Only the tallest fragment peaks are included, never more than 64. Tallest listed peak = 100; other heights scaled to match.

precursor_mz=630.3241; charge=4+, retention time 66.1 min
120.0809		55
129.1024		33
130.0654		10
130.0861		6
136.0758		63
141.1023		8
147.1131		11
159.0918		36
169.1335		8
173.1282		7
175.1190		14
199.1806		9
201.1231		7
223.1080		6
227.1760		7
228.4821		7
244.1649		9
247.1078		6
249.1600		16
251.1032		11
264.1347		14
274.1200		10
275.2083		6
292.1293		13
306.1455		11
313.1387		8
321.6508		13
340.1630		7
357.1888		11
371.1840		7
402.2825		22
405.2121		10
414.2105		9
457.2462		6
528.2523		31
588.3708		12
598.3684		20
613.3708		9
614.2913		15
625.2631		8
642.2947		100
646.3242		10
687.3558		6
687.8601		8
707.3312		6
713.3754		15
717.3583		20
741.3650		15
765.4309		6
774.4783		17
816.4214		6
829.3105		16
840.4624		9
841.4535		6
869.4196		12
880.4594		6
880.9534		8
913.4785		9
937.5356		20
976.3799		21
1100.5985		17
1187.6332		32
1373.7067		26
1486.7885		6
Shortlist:
- REAGNNVQYIWSYYSVAELKK	high
Elemental formula: C115H172N30O34
Monoisotopic mass: 2517.2652 Da
Precursor mass error: +0.8 ppm
Backbone bonds with an ion: 15 of 20
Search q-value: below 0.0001
Protein match: BTB/POZ domain-containing protein KCTD18 (KCTD18, Q6PI47)
Order not fixed by the main ion series: R1-A3, S15-V16, A17-L19
Assignments: y1-H2O 129.1024, y1-NH3 130.0861, imm. Y 136.0758, y1 147.1131, imm. W 159.0918, int SY-CO 223.1080, int SY 251.1032, int QY-CO 264.1347, int WS 274.1200, y2 275.2083, int QY 292.1293, b6-NH3²⁺ 313.1387, b6²⁺ 321.6508, b3-NH3 340.1630, b3 357.1888, b7²⁺ 371.1840, int QYI 405.2121, b4 414.2105, b5 528.2523, y5 588.3708, b6-NH3 625.2631, b6 642.2947, y11²⁺ 687.3558, y11²⁺ isotope 687.8601, b7 741.3650, y7 774.4783, y13-H2O²⁺ 816.4214, b8 869.4196, y14-H2O²⁺ 880.4594, y14-NH3²⁺ 880.9534, y8 937.5356, y9 1100.5985, y10 1187.6332, y11 1373.7067, y12 1486.7885

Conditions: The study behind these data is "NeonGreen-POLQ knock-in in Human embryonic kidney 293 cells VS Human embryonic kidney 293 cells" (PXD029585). Species: Homo sapiens. Sample details: strain: HEK-293T; material: nuclear extract; extract: mNeonGreen-Trap immunoprecipitation. The peptides result from digestion with trypsin. Acquisition details: instrument Orbitrap Exploris 480, fragmentation HCD.